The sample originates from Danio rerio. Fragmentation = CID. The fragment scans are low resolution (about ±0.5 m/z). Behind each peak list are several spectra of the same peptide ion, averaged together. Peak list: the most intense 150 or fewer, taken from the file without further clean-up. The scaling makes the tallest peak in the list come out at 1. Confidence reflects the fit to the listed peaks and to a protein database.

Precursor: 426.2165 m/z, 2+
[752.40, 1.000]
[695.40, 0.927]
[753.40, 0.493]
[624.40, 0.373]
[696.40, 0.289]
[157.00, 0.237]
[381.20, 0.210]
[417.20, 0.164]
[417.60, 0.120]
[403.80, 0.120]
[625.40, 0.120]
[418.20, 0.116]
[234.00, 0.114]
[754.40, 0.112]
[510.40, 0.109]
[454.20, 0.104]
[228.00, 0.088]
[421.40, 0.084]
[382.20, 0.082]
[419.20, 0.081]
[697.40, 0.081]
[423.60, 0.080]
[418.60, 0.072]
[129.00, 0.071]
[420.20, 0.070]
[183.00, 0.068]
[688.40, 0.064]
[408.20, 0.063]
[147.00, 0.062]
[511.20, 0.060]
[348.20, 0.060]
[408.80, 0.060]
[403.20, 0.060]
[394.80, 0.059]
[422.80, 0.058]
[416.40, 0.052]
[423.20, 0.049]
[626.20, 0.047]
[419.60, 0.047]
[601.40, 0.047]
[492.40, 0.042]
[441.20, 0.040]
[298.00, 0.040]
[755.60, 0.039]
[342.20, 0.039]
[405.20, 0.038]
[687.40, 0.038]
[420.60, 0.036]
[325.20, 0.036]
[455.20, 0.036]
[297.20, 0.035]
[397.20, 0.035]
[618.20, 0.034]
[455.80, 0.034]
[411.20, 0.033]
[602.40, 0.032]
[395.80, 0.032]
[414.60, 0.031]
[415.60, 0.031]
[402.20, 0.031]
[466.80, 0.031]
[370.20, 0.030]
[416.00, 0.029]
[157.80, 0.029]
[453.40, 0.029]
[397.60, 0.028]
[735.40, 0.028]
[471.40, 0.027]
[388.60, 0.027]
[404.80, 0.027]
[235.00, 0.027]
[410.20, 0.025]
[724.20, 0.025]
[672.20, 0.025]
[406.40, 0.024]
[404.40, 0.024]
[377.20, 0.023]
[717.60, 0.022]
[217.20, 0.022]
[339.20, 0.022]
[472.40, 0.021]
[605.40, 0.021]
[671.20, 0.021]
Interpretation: VGANEFSK (0.99)
Modified residues: none
Matched intensity: 60%
Residues the ladder does not order: none
Annotation: 752.40 y7, 695.40 y6, 753.40 y7 13C, 624.40 y5, 696.40 y6 13C, 157.00 b2, 381.20 y3, 417.20 precursor-H2O++, 625.40 y5 13C, 234.00 y2, 510.40 y4, 454.20 b5-NH3, 228.00 b3, 688.40 b7-NH3, 147.00 y1, 342.20 b4, 687.40 b7-H2O, 325.20 b4-NH3, 455.20 b5-NH3 13C